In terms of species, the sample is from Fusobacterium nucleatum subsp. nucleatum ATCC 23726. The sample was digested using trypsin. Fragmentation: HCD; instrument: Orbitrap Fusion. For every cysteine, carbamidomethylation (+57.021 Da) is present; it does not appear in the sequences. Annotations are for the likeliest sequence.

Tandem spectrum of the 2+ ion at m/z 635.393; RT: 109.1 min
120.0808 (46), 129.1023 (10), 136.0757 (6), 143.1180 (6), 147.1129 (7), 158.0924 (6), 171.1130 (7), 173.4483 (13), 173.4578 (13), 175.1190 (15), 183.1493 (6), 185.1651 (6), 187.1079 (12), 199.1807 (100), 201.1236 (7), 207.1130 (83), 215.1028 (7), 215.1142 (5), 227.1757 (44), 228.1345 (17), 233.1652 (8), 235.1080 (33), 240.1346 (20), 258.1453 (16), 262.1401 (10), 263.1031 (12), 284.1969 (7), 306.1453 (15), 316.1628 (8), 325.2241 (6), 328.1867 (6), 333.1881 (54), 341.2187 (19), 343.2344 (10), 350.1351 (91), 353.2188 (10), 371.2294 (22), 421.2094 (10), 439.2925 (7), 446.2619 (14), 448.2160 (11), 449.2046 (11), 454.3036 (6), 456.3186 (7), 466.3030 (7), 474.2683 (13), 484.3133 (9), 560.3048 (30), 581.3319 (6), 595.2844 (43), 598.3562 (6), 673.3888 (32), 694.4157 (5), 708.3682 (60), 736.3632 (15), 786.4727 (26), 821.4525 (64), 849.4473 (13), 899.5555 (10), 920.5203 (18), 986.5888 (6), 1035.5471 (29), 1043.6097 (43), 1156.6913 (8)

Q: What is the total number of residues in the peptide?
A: The peptide has 12 residues.

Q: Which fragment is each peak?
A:
  199.1807 a2
  227.1757 b2
  1043.6097 y10
  673.3888 y6
  560.3048 y5
  786.4727 y7
  371.2294 b4
  240.1346 LGS-H2O internal
  341.2187 LIN internal
  258.1453 LGS internal
  446.2619 y4
  353.2188 b4-H2O
  129.1023 y1-H2O
  343.2344 a4
  899.5555 y8
  262.1401 y2
  484.3133 b5
  1156.6913 y11
  456.3186 a5
  147.1129 y1
  284.1969 b3
  466.3030 b5-H2O
  454.3036 LLIN internal
  986.5888 y9

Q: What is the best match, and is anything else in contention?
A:
1. ILGSLLINIADK (0.99)
Further peaks fit a co-eluting peptide: SFDVLLFDTGR (2+), giving y1 175.1190, b2 235.1080, y3 333.1881, b3 350.1351, y4 448.2160, b4 449.2046, y5 595.2844, y6 708.3682, y7 821.4525, y8 920.5203, y9 1035.5471